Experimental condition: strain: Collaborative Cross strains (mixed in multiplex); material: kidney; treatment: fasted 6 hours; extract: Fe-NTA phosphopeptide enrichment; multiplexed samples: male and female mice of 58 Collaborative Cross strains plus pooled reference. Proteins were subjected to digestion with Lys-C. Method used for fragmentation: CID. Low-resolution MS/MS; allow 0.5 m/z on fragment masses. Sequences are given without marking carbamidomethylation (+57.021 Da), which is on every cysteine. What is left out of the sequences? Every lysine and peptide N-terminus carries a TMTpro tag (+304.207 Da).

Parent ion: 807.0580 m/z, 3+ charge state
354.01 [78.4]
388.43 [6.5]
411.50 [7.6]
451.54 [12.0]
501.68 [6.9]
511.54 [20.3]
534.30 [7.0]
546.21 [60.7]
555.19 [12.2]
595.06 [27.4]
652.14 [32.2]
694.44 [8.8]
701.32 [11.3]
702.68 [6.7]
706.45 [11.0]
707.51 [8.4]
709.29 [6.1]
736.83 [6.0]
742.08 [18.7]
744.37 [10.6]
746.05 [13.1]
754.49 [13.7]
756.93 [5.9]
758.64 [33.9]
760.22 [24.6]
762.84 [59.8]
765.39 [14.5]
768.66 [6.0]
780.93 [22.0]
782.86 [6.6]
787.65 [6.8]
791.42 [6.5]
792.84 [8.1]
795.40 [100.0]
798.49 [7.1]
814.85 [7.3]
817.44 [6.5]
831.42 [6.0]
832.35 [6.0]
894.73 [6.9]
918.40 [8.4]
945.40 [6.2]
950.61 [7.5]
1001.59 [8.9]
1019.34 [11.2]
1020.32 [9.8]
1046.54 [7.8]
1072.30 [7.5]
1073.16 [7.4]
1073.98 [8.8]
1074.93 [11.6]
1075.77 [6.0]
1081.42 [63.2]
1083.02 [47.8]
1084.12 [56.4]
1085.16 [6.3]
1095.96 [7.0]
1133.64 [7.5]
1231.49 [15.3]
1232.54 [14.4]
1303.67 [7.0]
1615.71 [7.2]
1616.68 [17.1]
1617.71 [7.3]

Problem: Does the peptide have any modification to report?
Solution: Yes, specifically phosphorylation on S9.

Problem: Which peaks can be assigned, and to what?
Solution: y3^2+ at 354.01, y7-H3PO4^2+ at 546.21, y8^2+ or y9-H3PO4^2+ at 652.14, y7^2+ at 595.06, y6^2+ at 511.54, b8 at 1231.49, b8 isotope at 1232.54, y11-H3PO4^2+ at 746.05, y9^2+ at 701.32, b6 at 1019.34, y3 at 706.45, b3 at 694.44, b5 at 918.40, y4^2+ at 411.50, y5 at 950.61, b12-H3PO4 at 1615.71, b2 at 534.30, y8 at 1303.67, y13-H3PO4^2+ at 894.73, b4 at 831.42

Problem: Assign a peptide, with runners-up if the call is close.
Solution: TQCHSTPDS(ph)AEDVRK, 0.95

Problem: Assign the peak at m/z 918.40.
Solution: The peak at m/z 918.40 is b5: the first 5 residues (TQCHS), charge 1+.

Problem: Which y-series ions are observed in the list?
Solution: y3, y4, y5, y6, y7, y8 and y9.

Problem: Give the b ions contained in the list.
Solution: b2, b3, b4, b5, b6 and b8.

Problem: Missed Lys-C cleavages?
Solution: No.